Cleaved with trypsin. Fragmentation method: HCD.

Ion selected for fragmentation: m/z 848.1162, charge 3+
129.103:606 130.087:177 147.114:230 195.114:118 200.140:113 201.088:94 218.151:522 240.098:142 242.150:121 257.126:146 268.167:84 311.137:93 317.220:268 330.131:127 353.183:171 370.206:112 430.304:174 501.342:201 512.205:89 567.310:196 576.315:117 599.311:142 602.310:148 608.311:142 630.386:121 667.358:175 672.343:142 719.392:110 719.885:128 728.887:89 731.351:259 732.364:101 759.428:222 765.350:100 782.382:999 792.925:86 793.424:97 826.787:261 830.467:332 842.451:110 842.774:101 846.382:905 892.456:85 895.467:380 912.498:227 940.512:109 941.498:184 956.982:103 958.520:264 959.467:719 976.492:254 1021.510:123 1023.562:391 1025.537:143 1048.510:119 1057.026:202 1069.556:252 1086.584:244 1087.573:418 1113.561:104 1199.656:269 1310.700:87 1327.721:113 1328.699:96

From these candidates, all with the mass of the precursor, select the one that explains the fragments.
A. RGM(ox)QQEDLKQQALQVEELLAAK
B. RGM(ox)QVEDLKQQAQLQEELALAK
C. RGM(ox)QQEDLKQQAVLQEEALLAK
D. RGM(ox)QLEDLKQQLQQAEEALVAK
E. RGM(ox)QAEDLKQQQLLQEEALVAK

D
The matched b and y ions number 2 for A, 2 for B, 2 for C, 26 for D and 12 for E.

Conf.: high
Ions assigned:
y1-H2O 129.103
y1-NH3 130.087
y1 147.114
y2-H2O 200.140
internal AE 201.088
y2 218.151
internal QL 242.150
internal QQ 257.126
y3 317.220
internal AEE 330.131
y4 430.304
y5 501.342
b10-H2O++ 599.311
b5 602.310
b10++ 608.311
y6 630.386
b6-CH4SO 667.358
b11++ 672.343
y13-H2O++ 719.392
b12-H2O++ 719.885
b12++ 728.887
b6 731.351
y7 759.428
b7-CH4SO 782.382
b13++ 792.925
b13++ isotope 793.424
parent-CH4SO+++ 826.787
y8 830.467
parent-NH3+++ 842.451
b7 846.382
b15++ 892.456
b8-CH4SO 895.467
y9-H2O 940.512
y9-NH3 941.498
b16++ 956.982
y9 958.520
b8 959.467
b17++ 1021.510
b9-CH4SO 1023.562
b18-NH3++ 1048.510
b18++ 1057.026
b9-H2O 1069.556
y10 1086.584
b9 1087.573
b19++ 1113.561
y11 1199.656
y12-NH3 1310.700
y12 1327.721